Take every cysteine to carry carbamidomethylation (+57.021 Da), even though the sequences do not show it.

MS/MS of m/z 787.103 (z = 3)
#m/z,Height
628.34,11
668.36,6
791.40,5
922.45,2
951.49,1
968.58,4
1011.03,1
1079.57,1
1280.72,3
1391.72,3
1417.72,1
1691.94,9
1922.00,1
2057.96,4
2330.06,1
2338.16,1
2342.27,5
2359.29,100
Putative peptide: KPLVDDPGEKPSQPIEVLLER - highly likely, 90%
Elemental formula: C105H175N27O34 | Matched intensity: 81% | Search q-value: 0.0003 | Protein's organism: Homo sapiens
Assignments: 2359.29 = parent; 1691.94 = y15; 668.36 = b6; 968.58 = y8; 1280.72 = y11; 1391.72 = b13; 1922.00 = y17; 951.49 = b9; 1079.57 = b10; 1011.03 = y18^2

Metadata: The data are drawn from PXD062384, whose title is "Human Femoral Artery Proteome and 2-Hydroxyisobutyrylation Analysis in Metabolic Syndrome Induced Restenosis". The material is from Homo sapiens. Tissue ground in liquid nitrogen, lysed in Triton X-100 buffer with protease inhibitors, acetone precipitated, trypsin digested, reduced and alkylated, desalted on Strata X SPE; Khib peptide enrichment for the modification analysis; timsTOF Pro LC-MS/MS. The proteins were cleaved with trypsin. The spectra were recorded on timsTOF Pro. Charge deconvolution was applied to those fragments whose charge was readable.